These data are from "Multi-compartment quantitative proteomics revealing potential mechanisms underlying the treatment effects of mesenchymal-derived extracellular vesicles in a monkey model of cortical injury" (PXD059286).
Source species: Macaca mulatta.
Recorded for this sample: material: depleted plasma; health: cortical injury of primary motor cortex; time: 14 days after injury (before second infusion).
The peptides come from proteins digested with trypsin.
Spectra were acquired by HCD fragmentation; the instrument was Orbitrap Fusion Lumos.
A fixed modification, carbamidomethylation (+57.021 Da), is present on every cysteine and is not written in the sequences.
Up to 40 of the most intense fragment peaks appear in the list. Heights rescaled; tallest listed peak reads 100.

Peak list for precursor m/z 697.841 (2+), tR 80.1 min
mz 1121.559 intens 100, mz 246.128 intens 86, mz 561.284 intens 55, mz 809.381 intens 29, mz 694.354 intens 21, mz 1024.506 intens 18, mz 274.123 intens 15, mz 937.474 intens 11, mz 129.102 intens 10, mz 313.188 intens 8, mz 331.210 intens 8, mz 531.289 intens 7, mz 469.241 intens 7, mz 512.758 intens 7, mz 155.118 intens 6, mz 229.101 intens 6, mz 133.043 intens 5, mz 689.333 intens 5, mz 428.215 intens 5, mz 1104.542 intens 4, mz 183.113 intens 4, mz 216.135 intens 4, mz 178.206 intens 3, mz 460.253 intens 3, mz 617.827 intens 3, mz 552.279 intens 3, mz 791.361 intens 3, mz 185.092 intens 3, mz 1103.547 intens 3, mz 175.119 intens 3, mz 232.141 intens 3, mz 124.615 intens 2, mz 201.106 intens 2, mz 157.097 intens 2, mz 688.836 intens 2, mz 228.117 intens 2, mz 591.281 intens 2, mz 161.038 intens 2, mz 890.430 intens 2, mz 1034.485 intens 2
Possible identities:
1. CLPSKDYAEVGR - secure
Modifications: only the fixed ones | Elemental formula: C59H95N17O20S | Matched intensity: 93% | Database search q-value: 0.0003 | Precursor neutral mass: 1393.667 Da | Stretches of unproven order: none
Peak labels: 129.10 is internal-VG-CO, 133.04 is a1, 157.10 is internal-VG, 175.12 is y1, 185.09 is internal-PS, 216.14 is internal-SK, 232.14 is y2, 246.13 is a2, 274.12 is b2, 313.19 is internal-PSK, 331.21 is y3, 428.22 is internal-PSKD, 460.25 is y4, 469.24 is y8^2, 512.76 is y9^2, 531.29 is y5, 552.28 is y10-H2O^2, 561.28 is y10^2, 591.28 is internal-PSKDY, 617.83 is y11^2, 688.84 is precursor-H2O^2, 689.33 is precursor-NH3^2, 694.35 is y6, 809.38 is y7, 937.47 is y8, 1024.51 is y9, 1103.55 is y10-H2O, 1104.54 is y10-NH3, 1121.56 is y10